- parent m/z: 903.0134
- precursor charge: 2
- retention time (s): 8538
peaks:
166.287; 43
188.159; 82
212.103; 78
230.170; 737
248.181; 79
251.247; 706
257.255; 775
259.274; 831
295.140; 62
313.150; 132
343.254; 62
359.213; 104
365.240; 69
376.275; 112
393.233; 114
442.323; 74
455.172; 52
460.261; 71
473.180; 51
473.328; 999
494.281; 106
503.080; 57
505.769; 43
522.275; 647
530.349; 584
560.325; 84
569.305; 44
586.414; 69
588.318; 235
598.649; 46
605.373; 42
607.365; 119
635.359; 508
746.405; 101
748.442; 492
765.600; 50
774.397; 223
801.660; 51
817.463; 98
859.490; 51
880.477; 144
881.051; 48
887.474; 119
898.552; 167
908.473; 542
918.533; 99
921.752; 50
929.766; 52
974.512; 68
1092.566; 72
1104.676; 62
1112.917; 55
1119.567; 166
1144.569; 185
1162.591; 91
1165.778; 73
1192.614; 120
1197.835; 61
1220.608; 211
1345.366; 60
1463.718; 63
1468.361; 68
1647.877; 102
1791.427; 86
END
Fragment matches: 376.28 is y1, 530.35 is y3, 359.21 is b1, 460.26 is b2, 588.32 is b3, 774.40 is b4, 887.47 is b5, 974.51 is b6, 1162.59 is b8, 560.33 is a3, 746.41 is a4, 859.49 is a5, 230.17 is cleaved tag
Sequence: [+229.1629]-ETQWLSSTIPGK[+229.1629]
Certainty: 0.95
Mods: a TMT 6/10/11-plex tag on the N-terminus and a TMT 6/10/11-plex tag on K12; Calculated monoisotopic mass: 1804.0136 Da; Error: -0.8 ppm; Backbone bonds with an ion: 9 of 11; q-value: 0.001; Residues the ladder does not order: S7-T8, P10-G11
Likely also present: [+229.1629]-YEILC[+57.0215]PNTIPK[+229.1629] (2+), giving 473.33 is y2, 522.28 is b2, 586.41 is y3, 635.36 is b3, 748.44 is b4, 898.55 is y6, 908.47 is b5, 1119.57 is b7, 1220.61 is b8

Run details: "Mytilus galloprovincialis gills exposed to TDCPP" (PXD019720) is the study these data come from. Origin (species): Mytilus galloprovincialis. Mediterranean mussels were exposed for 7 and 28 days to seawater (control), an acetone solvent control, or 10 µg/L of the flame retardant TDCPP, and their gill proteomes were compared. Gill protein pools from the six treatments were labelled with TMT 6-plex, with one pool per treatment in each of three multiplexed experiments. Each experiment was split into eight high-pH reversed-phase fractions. Experimental condition: run type: fraction series; material: gills; mixed conditions: control, solvent control (acetone) and TDCPP 10 µg/L at 7 and 28 days; extract: high pH reversed-phase peptide fraction; fraction: fraction 6. Digestion enzyme: trypsin. The measurements were made on LTQ Orbitrap Elite.